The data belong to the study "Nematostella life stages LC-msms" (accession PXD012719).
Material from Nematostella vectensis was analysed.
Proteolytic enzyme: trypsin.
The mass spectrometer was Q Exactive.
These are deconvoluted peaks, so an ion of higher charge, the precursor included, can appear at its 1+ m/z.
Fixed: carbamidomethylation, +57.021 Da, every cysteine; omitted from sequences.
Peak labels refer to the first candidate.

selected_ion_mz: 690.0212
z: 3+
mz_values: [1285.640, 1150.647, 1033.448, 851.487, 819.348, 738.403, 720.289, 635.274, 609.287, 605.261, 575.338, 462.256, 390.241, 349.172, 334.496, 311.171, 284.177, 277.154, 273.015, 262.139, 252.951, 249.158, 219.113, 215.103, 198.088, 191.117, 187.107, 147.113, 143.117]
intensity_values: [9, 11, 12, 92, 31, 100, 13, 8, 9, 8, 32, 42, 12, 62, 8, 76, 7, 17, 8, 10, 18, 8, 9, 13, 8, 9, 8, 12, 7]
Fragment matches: {"y1": 147.11, "y2": 262.14, "y3": 349.17, "y4": 462.26, "y5": 575.34, "y6": 738.40, "y7": 851.49, "b2": 219.11, "b5": 605.26, "b6": 720.29, "b7": 819.35, "b9": 1033.45, "a2": 191.12, "int DV-CO": 187.11, "int DV": 215.10, "int LY-CO": 249.16, "int LY": 277.15, "int ILY": 390.24}
Suggested sequence: FAEEQDVVDAILYLLSDK
Confidence: almost certain
Modified residues: none
Formula: C94H146N20O32
Theoretical neutral mass: 2067.0412 Da
Precursor mass error: +0.3 ppm
Explained intensity: 74%
Bonds covered: 12 of 17
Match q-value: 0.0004
Taxon: Nematostella vectensis
Measured neutral mass: 2067.042 Da
Stretches of unproven order: F1-A2, E3-Q5, V8-D9, A10-I11